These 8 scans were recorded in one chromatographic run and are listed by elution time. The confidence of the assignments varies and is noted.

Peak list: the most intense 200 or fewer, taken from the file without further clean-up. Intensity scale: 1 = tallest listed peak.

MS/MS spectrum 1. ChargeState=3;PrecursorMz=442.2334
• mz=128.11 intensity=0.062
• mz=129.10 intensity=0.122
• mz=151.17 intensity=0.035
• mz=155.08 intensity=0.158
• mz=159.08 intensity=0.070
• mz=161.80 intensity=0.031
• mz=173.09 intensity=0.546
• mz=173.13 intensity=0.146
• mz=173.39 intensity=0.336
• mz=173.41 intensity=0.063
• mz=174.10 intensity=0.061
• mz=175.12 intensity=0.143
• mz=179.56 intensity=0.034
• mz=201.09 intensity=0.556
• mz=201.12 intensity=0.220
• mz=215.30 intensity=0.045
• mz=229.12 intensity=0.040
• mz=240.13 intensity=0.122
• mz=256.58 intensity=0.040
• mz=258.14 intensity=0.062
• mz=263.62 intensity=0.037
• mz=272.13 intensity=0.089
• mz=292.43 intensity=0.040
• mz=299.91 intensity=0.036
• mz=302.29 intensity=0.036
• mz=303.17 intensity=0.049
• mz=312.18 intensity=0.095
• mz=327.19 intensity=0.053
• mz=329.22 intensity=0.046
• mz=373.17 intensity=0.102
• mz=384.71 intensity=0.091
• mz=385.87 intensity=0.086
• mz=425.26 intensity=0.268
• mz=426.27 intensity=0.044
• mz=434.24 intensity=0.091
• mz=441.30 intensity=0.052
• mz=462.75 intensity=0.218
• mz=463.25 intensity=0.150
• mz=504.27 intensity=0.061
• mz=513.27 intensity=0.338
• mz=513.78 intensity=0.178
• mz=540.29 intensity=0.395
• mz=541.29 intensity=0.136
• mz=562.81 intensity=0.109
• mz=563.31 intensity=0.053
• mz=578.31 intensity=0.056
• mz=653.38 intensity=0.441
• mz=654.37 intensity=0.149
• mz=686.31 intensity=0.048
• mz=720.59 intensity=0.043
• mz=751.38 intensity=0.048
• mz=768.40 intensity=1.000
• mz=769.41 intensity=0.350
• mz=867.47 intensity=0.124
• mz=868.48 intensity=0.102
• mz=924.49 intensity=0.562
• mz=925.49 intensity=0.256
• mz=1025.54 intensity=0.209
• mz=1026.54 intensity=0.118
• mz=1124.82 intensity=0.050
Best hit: AEVTGVDIDLHR, secure
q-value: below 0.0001 | From protein: Alanine dehydrogenase 1 (ald, A0A0D8FYF4) | Measured neutral mass: 1323.678 Da | Order not shown by the fragments: A1-E2
Ion assignments:
768.40,y6
924.49,y8
201.09,b2
173.09,a2
653.38,y5
540.29,y4
769.41,y6 iso1
513.27,y9^2
425.26,y3
925.49,y8 iso1
201.12,int VT
462.75,y8^2
1025.54,y9
513.78,y9^2 iso1
463.25,y8^2 iso1
654.37,y5 iso1
173.13,int VT-CO
175.12,y1
541.29,y4 iso1
867.47,y7
240.13,int VTG-H2O
1026.54,y9 iso1
562.81,y10^2
373.17,int TGVD
868.48,y7 iso1
312.18,y2
434.24,y7^2
384.71,y6^2
272.13,int GVD
159.08,int TG
258.14,int VTG
504.27,y9-H2O^2
327.19,y5^2
563.31,y10^2 iso1
751.38,y6-NH3
229.12,int EV

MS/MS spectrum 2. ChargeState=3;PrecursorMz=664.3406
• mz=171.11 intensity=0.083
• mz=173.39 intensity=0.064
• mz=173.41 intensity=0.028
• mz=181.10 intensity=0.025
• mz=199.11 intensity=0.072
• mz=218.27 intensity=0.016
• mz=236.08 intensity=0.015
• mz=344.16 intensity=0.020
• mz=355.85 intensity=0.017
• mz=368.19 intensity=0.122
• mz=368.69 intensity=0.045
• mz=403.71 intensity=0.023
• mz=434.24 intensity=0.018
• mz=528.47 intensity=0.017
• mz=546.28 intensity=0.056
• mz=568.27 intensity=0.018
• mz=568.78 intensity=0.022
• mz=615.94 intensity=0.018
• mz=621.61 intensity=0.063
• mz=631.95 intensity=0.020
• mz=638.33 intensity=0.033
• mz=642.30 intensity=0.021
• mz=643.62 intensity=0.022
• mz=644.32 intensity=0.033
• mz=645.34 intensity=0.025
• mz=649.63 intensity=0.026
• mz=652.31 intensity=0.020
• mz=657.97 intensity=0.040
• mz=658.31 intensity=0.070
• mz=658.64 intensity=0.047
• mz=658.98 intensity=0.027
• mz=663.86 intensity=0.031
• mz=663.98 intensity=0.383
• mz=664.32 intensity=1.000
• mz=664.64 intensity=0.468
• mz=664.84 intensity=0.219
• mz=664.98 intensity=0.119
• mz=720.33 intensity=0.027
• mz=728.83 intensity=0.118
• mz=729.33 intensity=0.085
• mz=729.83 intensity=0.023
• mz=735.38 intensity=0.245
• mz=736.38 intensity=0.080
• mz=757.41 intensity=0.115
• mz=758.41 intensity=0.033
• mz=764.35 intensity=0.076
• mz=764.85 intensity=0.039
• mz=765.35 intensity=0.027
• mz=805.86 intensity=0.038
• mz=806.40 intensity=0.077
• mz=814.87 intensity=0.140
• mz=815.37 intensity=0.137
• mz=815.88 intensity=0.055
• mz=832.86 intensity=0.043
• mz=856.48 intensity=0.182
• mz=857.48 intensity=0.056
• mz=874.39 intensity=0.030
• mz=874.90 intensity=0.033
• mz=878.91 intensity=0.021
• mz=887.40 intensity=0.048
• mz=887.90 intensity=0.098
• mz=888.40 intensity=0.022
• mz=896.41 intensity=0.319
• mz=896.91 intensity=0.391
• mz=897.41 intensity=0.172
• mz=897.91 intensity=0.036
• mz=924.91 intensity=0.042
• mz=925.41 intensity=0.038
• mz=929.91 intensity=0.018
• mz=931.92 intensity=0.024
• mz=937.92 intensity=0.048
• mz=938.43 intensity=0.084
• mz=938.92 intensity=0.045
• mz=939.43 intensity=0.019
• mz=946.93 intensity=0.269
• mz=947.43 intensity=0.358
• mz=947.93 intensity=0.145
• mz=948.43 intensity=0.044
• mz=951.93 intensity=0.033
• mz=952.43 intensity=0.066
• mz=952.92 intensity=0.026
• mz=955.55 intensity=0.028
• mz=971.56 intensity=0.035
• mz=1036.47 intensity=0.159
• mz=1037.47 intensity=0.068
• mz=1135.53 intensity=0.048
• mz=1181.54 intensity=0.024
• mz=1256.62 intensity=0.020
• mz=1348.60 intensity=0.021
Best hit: SLDKEAIVVN[Deamidated]DAPGFATSR, probable
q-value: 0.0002 | From protein: 3-hydroxybutyryl-CoA dehydrogenase (fadB23, A0A0D8FX34) | Measured neutral mass: 1990.000 Da | Order not shown by the fragments: S1-A6, N10-D11, G14-F15, A16-R19
Ion assignments:
735.38,y7
856.48,b8
1036.47,y10
368.19,y7^2
757.41,b7
736.38,y7 iso1
806.40,y8
1037.47,y10 iso1
857.48,b8 iso1
1135.53,y11
368.69,y7^2 iso1
758.41,b7 iso1
644.32,b6
638.33,y6
955.55,b9
403.71,y8^2
568.78,y11^2 iso1
1256.62,b12
568.27,y11^2
434.24,y4

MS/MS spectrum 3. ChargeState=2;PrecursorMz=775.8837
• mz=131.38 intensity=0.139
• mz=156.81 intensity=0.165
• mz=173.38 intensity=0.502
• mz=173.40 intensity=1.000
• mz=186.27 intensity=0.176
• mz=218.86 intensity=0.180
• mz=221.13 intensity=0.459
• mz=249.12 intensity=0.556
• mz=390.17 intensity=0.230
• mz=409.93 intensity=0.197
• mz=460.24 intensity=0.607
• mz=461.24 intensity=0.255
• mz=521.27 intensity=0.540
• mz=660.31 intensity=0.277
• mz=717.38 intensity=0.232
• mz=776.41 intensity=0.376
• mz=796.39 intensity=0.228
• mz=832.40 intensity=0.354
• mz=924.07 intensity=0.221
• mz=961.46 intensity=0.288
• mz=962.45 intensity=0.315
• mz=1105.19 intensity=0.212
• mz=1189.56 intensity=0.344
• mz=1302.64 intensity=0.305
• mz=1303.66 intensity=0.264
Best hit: TFLDLEDSVAPSEK, probable
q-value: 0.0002 | From protein: Malyl-CoA lyase (mcl1, A0A0D8FWP4) | Measured neutral mass: 1549.753 Da | Order not shown by the fragments: T1-F2, D4-L5, S8-A10, P11-K14
Ion assignments:
460.24,y4
249.12,b2
221.13,a2
832.40,y8
1189.56,y11
1302.64,y12
961.46,y9
461.24,y4 iso1
717.38,y7

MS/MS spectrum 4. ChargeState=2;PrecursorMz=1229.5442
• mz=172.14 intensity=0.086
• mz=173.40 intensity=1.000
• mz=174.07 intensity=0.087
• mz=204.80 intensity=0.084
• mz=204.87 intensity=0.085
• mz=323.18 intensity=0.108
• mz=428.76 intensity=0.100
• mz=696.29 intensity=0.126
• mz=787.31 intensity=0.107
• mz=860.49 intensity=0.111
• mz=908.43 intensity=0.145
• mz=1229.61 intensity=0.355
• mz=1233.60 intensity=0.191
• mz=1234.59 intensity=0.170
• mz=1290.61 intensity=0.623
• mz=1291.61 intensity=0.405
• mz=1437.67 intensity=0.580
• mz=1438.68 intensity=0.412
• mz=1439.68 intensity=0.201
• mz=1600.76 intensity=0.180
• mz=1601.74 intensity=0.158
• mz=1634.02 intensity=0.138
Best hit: VGSPSEDDAYFGPLN[Deamidated]NVNQYDR, uncertain; VGSPSEDDAYFGPLNNVNQ[Deamidated]YDR, outside chance; VGSPSEDDAYFGPLNNVN[Deamidated]QYDR, outside chance
From protein: Gamma-aminobutyraldehyde dehydrogenase (prr, A0A0D8FY51) | Measured neutral mass: 2457.074 Da
Ion assignments for the first candidate:
1290.61,y11
1437.67,y12
1438.68,y12 iso1
1291.61,y11 iso1
1439.68,y12 iso2
1233.60,y10
1600.76,y13
908.43,y7
323.18,b4-H2O
787.31,b8

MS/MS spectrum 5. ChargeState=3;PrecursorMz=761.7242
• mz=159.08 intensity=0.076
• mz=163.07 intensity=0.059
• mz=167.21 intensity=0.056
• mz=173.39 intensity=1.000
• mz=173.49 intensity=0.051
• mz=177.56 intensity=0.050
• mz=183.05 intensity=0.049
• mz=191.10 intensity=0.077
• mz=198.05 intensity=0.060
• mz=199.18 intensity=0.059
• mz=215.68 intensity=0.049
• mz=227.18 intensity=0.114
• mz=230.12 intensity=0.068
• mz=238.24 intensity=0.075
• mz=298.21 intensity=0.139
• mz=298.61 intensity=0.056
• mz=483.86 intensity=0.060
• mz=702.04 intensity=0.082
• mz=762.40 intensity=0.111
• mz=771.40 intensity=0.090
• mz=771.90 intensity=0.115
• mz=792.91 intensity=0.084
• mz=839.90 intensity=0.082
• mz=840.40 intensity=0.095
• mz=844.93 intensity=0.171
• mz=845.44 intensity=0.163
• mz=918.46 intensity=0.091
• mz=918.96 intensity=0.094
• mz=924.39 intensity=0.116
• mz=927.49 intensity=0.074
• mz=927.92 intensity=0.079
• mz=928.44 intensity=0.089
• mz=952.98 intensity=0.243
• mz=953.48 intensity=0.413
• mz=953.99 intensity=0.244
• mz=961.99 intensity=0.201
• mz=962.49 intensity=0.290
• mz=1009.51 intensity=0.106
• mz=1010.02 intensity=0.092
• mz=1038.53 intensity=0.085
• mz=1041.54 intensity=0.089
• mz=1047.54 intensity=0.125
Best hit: LLALPHQWGGHTTEFFSIGTA, probable
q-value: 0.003 | From protein: Heavy metal-binding domain-containing protein (FEAC_28580, A0A0D8FQK1) | Measured neutral mass: 2282.151 Da | Order not shown by the fragments: L4-E14, I18-G19, T20-A21
Ion assignments:
953.48,b17-NH3^2
962.49,b17^2 iso1
953.99,b17-NH3^2 iso1
952.98,b17-H2O^2
961.99,b17^2
844.93,b15^2
845.44,b15^2 iso1
298.21,b3
771.90,b14^2 iso1
227.18,b2
1009.51,b18-H2O^2
918.96,b16^2 iso1
918.46,b16^2
771.40,b14^2
928.44,y17-NH3^2
1038.53,b19-NH3^2
927.92,y17-H2O^2
191.10,y2
159.08,int GT
230.12,y3-H2O
199.18,a2

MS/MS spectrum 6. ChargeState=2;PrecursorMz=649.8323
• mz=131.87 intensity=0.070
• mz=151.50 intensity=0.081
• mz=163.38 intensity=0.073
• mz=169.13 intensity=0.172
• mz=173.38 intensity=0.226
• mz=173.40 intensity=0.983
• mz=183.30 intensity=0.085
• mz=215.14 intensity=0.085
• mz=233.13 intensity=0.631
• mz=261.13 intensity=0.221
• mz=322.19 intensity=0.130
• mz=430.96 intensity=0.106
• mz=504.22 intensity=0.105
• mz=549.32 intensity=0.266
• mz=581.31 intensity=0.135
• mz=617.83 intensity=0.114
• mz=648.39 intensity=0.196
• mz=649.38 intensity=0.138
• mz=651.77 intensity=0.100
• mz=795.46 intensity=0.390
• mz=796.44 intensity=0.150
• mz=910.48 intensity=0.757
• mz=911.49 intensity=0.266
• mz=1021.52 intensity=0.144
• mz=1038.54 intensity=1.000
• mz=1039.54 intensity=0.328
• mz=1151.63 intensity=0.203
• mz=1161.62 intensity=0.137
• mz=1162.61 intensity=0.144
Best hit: M[Oxidation]LQN[Deamidated]FVNIFR, secure
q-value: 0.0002 | From protein: Protein translocase subunit SecY (secY, A0A0D8FYR4) | Measured neutral mass: 1297.650 Da | Order not shown by the fragments: F5-V6, N7-I8, F9-R10
Ion assignments:
1038.54,y8
910.48,y7
233.13,a2
795.46,y6
1039.54,y8 iso1
549.32,y4
911.49,y7 iso1
261.13,b2
1151.63,y9
1021.52,y8-NH3
322.19,y2
617.83,precursor-CH4SO^2
504.22,b4

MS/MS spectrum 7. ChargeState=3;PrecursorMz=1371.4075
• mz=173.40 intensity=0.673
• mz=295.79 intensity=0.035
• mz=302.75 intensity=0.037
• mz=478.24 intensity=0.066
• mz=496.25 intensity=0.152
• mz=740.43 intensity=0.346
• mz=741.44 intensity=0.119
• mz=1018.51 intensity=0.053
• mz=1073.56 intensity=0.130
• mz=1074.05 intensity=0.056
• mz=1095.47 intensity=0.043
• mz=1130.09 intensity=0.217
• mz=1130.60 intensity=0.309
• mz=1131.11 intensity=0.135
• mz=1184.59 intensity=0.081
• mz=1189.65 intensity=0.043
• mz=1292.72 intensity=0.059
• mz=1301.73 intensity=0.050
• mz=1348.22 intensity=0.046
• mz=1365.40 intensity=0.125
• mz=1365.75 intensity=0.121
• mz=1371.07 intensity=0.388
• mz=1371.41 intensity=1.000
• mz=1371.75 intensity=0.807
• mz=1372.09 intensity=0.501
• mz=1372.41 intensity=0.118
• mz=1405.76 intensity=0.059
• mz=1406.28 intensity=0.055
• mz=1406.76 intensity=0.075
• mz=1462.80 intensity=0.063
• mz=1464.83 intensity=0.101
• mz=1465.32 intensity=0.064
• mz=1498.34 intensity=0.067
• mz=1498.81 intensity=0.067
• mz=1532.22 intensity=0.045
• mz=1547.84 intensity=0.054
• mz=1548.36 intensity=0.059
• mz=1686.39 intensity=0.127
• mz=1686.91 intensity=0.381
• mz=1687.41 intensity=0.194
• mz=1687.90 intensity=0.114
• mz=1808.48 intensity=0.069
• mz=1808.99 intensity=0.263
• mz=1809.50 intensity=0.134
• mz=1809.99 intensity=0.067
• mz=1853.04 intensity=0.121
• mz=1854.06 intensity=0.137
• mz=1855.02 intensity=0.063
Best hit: HSATVPDSYLLPAASGLHSIQIPLLLDIAVYDPPVAQTK with an M+1 precursor, uncertain; HSATVPDSYLLPAASGLHSIQ[Deamidated]IPLLLDIAVYDPPVAQTK, outside chance
Measured neutral mass: 4111.201 Da (M+1 peak)
Ion assignments for the first candidate:
1371.41,precursor^3 iso1
1371.75,precursor^3 iso2
1372.09,precursor^3 iso3
1371.07,precursor^3
1686.91,b32^2 iso1
740.43,y7
1130.60,b22^2 iso1
1808.99,y34^2 iso1
1130.09,b22^2
1687.41,b32^2 iso2
496.25,b5
1854.06,y17 iso1
1131.11,b22^2 iso2
1809.50,y34^2 iso2
1073.56,b21^2
1686.39,b32^2
1365.40,precursor-NH3^3
1853.04,y17
741.44,y7 iso1
1687.90,b32^2 iso3
1184.59,b11
1808.48,y34^2
1809.99,y34^2 iso3
478.24,b5-H2O
1292.72,y24-NH3^2
1405.76,b27^2
1018.51,y9

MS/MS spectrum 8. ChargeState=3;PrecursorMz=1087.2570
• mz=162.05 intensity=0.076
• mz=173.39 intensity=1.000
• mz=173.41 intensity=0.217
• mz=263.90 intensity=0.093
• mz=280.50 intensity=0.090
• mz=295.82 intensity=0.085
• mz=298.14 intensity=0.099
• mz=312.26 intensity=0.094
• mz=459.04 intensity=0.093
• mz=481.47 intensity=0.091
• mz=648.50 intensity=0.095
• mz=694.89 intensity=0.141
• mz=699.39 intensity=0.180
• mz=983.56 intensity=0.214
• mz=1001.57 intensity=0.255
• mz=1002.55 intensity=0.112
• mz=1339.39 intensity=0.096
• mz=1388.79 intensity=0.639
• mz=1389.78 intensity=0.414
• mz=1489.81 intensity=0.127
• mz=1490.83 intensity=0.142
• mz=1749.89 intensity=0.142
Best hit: LPFATTLASVPAEVIQ[Deamidated]MTPTNLQLTFVIDK, uncertain
Measured neutral mass: 3258.749 Da
Ion assignments:
1388.79,y12
1389.78,y12 iso1
1001.57,b10
983.56,b10-H2O
1749.89,y15
694.89,y12^2
1489.81,y13

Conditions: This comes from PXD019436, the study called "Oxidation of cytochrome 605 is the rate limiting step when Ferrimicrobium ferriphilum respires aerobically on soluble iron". Organism(s): Ferrimicrobium acidiphilum DSM 19497. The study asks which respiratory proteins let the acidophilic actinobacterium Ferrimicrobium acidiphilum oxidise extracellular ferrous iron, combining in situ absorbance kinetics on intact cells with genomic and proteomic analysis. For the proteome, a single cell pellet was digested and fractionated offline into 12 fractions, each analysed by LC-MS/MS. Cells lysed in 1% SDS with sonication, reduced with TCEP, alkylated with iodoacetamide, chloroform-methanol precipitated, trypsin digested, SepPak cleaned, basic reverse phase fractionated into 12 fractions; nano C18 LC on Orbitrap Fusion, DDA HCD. The sample was digested using trypsin. These are HCD spectra acquired on Orbitrap Fusion.